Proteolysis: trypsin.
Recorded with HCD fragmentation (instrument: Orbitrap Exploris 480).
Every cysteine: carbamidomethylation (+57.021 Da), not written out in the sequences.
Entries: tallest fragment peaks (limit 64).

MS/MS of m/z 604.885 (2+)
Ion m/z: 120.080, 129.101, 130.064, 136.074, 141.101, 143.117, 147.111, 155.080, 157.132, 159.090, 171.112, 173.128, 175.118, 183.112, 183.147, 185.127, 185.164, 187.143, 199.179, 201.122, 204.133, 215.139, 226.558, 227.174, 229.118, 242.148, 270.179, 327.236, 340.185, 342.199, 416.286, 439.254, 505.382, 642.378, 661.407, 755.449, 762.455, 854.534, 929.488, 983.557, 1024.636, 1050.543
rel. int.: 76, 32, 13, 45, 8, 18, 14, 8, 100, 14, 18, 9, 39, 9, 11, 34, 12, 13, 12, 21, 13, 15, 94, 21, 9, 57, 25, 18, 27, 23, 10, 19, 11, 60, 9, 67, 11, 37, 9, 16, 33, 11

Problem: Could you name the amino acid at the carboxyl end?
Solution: The residue is lysine (K).

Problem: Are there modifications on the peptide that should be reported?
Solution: No.

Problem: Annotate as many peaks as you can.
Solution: y_1 +K 147.111; y_2 +G 204.133; y_4 +LV 416.286; y_6 +PE 642.378; y_8 +VI 854.534; y_10 +GL 1024.636; b_2 +AL 185.127; b_3 +G 242.148; y_1-H2O 129.101; a_2 157.132; internal-GLV 270.179; internal-IPE 340.185; internal-ELV 342.199; internal-VIPE 439.254

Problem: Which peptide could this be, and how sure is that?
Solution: ALGLVIPELVGK (almost certain)

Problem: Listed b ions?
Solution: b2 and b3.

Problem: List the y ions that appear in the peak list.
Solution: y1, y2, y4, y6, y8 and y10.